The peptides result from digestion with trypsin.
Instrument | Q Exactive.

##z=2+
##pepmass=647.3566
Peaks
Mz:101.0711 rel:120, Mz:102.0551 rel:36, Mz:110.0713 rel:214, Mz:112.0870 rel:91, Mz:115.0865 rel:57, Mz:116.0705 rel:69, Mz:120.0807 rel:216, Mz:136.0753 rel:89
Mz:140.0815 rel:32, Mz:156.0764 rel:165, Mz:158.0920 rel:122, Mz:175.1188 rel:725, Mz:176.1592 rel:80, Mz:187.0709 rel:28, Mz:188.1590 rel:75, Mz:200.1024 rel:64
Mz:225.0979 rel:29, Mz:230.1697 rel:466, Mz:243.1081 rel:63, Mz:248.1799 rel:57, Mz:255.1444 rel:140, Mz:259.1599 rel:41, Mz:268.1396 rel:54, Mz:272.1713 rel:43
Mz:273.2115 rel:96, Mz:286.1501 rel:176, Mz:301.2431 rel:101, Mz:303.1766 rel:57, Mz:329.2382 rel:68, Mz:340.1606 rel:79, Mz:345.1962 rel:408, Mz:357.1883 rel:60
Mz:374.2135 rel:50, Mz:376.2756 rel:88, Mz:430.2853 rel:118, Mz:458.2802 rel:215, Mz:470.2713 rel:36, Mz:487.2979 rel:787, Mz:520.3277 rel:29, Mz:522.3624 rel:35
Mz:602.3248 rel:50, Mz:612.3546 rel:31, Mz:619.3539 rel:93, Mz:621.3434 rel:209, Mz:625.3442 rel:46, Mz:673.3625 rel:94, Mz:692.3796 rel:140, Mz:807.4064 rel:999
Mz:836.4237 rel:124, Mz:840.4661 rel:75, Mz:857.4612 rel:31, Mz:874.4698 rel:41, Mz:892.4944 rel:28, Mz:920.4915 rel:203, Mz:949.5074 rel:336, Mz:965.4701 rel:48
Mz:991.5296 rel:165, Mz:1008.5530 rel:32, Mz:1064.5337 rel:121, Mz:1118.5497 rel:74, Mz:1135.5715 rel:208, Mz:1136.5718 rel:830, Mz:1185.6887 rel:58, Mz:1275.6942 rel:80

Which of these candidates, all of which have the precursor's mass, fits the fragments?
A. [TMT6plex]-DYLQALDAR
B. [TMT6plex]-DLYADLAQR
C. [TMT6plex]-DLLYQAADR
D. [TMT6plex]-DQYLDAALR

[TMT6plex]-DLYADLAQR, candidate B.

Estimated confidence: 0.99
Matched peaks:
m/z 175.1188: y1
m/z 303.1766: y2
m/z 374.2135: y3
m/z 487.2979: y4
m/z 602.3248: y5
m/z 673.3625: y6
m/z 836.4237: y7
m/z 949.5074: y8
m/z 345.1962: b1
m/z 458.2802: b2
m/z 621.3434: b3
m/z 692.3796: b4
m/z 807.4064: b5
m/z 920.4915: b6
m/z 991.5296: b7
m/z 158.0920: y1-NH3
m/z 286.1501: y2-NH3
m/z 357.1883: y3-NH3
m/z 470.2713: y4-NH3
m/z 430.2853: a2
m/z 892.4944: a6
m/z 187.0709: int. AD
m/z 200.1024: int. AQ
m/z 101.0711: immonium Q
m/z 112.0870: immonium R-NH3
m/z 136.0753: immonium Y
m/z 230.1697: whole tag